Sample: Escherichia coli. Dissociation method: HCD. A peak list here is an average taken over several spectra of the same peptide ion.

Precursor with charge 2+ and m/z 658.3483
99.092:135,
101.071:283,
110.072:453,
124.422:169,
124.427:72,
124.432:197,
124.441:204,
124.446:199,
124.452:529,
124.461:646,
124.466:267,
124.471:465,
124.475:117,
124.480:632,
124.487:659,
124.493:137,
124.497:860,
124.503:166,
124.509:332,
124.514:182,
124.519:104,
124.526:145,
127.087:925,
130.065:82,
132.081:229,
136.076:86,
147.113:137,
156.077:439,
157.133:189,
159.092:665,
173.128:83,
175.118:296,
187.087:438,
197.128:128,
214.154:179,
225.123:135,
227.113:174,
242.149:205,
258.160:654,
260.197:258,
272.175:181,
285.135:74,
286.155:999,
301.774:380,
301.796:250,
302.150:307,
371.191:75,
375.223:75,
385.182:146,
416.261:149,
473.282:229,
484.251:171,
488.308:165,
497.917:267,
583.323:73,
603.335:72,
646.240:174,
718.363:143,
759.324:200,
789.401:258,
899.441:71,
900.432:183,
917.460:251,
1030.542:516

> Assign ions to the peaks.
y1 147.113, y2 260.197, y3 375.223, y4 488.308, y5 603.335, y6 718.363, y7 789.401, y8 917.460, y9 1030.542, b2 286.155, y8-H2O 899.441, y8-NH3 900.432, a2 258.160, immonium Q 101.071, immonium W 159.092

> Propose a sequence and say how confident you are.
  VWLQADDIDLK (0.99)